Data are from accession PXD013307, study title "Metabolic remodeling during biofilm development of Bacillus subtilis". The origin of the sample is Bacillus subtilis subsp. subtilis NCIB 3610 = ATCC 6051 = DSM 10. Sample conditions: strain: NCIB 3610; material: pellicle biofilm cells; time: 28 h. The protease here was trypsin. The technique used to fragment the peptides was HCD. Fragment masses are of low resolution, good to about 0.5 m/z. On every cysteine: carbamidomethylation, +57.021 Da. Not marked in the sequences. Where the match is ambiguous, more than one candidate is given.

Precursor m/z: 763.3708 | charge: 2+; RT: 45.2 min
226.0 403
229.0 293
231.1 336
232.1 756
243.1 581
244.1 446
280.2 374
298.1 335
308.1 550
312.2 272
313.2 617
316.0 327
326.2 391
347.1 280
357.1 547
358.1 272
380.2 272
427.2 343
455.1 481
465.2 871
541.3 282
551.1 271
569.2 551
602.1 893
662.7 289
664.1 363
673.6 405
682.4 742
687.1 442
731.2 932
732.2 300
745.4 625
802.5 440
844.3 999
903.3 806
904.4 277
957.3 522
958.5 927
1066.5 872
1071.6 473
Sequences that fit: {"[Gln->pyro-Glu]-QTLENIIEHCTGK": "99%"}
Mods: cyclisation to pyroglutamate on the N-terminus | Formula: C64H104N18O23S | Monoisotopic mass: 1524.7242 Da | Intensity explained: 44% | Bond coverage: 7 of 12 | Observed mass: 1524.727 Da | Order not fixed by the main ion series: Q1-L3, C10-K13
Fragment ions:
226.0 403 none
229.0 293 none
231.1 336 none
232.1 756 none
243.1 581 none
244.1 446 none
280.2 374 none
298.1 335 a3+
308.1 550 b3-H2O+
312.2 272 none
313.2 617 none
316.0 327 none
326.2 391 b3+
347.1 280 none
357.1 547 none
358.1 272 none
380.2 272 none
427.2 343 a4+
455.1 481 b4+
465.2 871 y4+
541.3 282 a5+
551.1 271 b5-H2O+
569.2 551 b5+
602.1 893 y5+
662.7 289 none
664.1 363 none
673.6 405 none
682.4 742 b6+
687.1 442 none
731.2 932 y6+
732.2 300 y6+ iso1
745.4 625 none
802.5 440 none
844.3 999 y7+
903.3 806 none
904.4 277 none
957.3 522 y8+
958.5 927 none
1066.5 872 none
1071.6 473 y9+